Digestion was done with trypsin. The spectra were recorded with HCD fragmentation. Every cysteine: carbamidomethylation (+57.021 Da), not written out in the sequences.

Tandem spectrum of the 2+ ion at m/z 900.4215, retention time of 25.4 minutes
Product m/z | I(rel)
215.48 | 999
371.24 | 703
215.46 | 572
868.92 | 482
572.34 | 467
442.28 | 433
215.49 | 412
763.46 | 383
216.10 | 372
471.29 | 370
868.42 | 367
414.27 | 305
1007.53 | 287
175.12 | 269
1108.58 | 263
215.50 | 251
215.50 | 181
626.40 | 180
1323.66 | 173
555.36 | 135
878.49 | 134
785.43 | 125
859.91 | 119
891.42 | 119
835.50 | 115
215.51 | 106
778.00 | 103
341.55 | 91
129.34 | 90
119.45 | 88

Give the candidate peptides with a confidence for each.
SQM(ox)NSQTEDHALAPVR 0.99

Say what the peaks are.
175.12 = y1, 371.24 = y3, 442.28 = y4, 555.36 = y5, 626.40 = y6, 763.46 = y7, 878.49 = y8, 1007.53 = y9, 1108.58 = y10, 1323.66 = y12, 216.10 = b2, 868.42 = precursor-CH4SO 2+, 891.42 = precursor-H2O 2+, 868.92 = precursor-CH4SO 2+ 13C

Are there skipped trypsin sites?
No, none.

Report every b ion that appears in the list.
b2.